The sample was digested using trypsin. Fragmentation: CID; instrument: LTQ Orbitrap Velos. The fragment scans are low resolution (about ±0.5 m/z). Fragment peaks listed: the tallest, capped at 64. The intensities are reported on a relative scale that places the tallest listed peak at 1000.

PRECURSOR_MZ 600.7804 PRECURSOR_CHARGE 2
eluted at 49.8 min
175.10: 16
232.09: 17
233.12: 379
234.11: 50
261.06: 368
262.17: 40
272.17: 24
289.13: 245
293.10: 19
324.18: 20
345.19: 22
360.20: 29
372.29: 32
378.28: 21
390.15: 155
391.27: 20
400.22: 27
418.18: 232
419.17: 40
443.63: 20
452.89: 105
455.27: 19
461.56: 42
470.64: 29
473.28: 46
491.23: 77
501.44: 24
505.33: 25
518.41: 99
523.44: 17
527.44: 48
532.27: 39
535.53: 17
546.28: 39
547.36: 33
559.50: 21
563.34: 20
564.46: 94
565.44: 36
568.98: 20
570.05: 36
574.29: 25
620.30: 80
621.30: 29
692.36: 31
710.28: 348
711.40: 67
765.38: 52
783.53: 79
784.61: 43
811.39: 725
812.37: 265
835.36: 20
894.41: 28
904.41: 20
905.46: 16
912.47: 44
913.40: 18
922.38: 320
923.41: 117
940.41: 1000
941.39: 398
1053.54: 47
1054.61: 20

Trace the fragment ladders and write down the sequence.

For the precursor at m/z 600.7804 in charge state 2+, the neutral mass is 1199.546 Da.

y series (read from the C-terminus; start 19.018, water plus a proton):
y1 175.10: +156.08 = R
y2 232.09: +56.99 = G
y3 289.13: +57.04 = G
y4 418.18: +129.05 = E
y6 710.28: +292.10 = perhaps E + Y (order unknown)
y7 811.39: +101.11 = T
y8 940.41: +129.02 = E
y9 1053.54: +113.13 = L/I
Mass difference, last y ion to MH+: 147.01 = F

With a proton (1.007) as the starting point, the b ladder from the N-terminus reads:
b2 261.06: +260.05 = perhaps E + M, or F + L/I, or L/I + M(+15.99), or P + Y (order unknown)
b3 390.15: +129.09 = E
b4 491.23: +101.08 = T
b5 620.30: +129.07 = E
b7 912.47: +292.17 = perhaps E + Y (order unknown)
Last b ion to MH+ minus water: 270.07 = perhaps N + R (order unknown)

Between the cleavages of b 620.30 and y 418.18, by the precursor mass: 163.08 = Y

Record: peptide FLETEYEGGR, matched; mass 1199.546 Da, calculated. The mass differences alone cannot distinguish L from I.

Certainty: confident
Ion assignments: 175.10 y1 +R; 232.09 y2 +G; 289.13 y3 +G; 418.18 y4 +E; 710.28 y6 +EY; 811.39 y7 +T; 940.41 y8 +E; 1053.54 y9 +L; 261.06 b2 +FL; 390.15 b3 +E; 491.23 b4 +T; 620.30 b5 +E; 912.47 b7 +YE; 272.17 y3-NH3; 400.22 y4-H2O; 692.36 y6-H2O; 518.41 y9-H2O++; 372.29 b3-H2O; 473.28 b4-H2O; 765.38 b6-H2O; 894.41 b7-H2O; 233.12 a2; 391.27 b3 isotope; 419.17 y4 isotope; 621.30 b5 isotope; 711.40 y6 isotope; 812.37 y7 isotope; 913.40 b7 isotope; 941.39 y8 isotope; 1054.61 y9 isotope